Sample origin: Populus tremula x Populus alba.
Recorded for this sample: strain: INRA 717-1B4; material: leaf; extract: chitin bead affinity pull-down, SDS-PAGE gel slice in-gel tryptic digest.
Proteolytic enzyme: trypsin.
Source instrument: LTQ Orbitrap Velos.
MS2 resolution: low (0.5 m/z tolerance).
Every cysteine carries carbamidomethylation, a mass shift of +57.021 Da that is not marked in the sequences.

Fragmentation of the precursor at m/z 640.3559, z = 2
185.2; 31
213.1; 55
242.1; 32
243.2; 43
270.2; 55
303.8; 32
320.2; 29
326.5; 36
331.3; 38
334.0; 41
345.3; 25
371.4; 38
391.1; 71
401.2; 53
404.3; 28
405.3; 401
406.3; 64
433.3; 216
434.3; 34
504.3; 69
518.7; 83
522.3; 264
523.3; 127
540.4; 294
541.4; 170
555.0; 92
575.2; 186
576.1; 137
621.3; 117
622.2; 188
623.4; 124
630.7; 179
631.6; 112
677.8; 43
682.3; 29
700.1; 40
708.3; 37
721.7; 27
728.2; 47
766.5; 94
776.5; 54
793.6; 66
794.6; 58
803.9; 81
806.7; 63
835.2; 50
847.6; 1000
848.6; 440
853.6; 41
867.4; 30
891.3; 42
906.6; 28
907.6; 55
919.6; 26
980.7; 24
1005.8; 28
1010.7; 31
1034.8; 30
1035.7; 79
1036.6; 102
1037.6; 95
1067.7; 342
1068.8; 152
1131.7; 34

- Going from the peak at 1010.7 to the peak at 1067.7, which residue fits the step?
  A gap of 57.0 fits glycine (G), residue mass 57.0.

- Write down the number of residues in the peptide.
  11 residues long.

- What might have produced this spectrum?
    LVGYPFVTVER, fairly high, 95%

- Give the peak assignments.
    504.3 y4
  847.6 y7
  1010.7 y8
  1067.7 y9
  213.1 b2
  270.2 b3
  433.3 b4
  776.5 b7
  185.2 a2
  242.1 a3
  405.3 a4
  434.3 b4 iso1
  848.6 y7 iso1
  1068.8 y9 iso1

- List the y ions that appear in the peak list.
  y4, y7, y8 and y9.